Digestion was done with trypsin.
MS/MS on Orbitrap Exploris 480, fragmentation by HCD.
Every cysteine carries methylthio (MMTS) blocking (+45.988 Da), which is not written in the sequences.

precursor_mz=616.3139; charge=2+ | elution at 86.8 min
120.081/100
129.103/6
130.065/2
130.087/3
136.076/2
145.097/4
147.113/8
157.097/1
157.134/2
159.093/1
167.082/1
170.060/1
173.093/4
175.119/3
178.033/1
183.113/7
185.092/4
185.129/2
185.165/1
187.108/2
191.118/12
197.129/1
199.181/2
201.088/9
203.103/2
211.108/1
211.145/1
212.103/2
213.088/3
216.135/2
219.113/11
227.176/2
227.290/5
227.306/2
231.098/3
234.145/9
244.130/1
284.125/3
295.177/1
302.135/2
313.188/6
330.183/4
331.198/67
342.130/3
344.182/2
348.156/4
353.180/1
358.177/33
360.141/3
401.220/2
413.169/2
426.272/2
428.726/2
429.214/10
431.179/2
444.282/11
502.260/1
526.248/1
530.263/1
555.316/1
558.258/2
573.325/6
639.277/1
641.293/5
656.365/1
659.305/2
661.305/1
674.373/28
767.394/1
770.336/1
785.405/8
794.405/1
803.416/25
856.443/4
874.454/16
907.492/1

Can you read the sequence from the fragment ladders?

The precursor has m/z 616.3139 and charge 2+, which gives a neutral mass of 1230.613 Da.

y series from the C-terminal end, starting value H2O + H+ (19.018):
y1 147.113: +128.095 = K
y2 234.145: +87.032 = S
y3 331.198: +97.053 = P
y4 444.282: +113.084 = L/I
y5 573.325: +129.043 = E
y6 674.373: +101.048 = T
y7 803.416: +129.043 = E
y8 874.454: +71.038 = A
What is left from the last y ion to MH+: 357.17 = a gap (residues unknown)

b-ion ladder, read starting at the N-terminus, from a single proton (1.007):
b(n) 211.108: +210.101 = a gap (residues unknown)
b(n) 358.177: +147.069 = F
b(n) 429.214: +71.037 = A
b(n) 558.258: +129.044 = E
b(n) 659.305: +101.047 = T

The steps fix <gap 210.101>FAETELPSK, where a mass stands for residues that they leave open. Each L may be isoleucine.

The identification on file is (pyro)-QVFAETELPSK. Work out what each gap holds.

210.101: (pyro)-QV, 210.100 by calculation
The whole peptide comes to 1230.613 Da, against 1230.613 measured.

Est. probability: 99%
Assignments:
imm. F 120.081
y3 331.198
b3 358.177
y6 674.373
y7 803.416
y8 874.454
int FA-CO 191.118
y4 444.282
int FA 219.113
b4 429.214
y2 234.145
int AE 201.088
y7-H2O 785.405
y1 147.113
a2 183.113
y1-H2O 129.103
y3-H2O 313.188
y5 573.325
b6-H2O 641.293
int AE-CO 173.093
a3 330.183
y8-H2O 856.443
int FAE 348.156
int PS 185.092
int ET 231.098
int ET-H2O 213.088
int AET-H2O 284.125
y1-NH3 130.087
int ETE 360.141
int ETE-H2O 342.130
b5 558.258
y8-H2O(2+) 428.726
int ET-CO 203.103
b6 659.305
int AET 302.135
int TEL 344.182
int AETE 431.179
a4 401.220
y2-H2O 216.135
y4-H2O 426.272
b7-H2O 770.336
b2 211.108
y5-H2O 555.316
int LP 211.145
int PS-CO 157.097
y9-H2O(2+) 502.260
a5 530.263
int PS-H2O 167.082
y6-H2O 656.365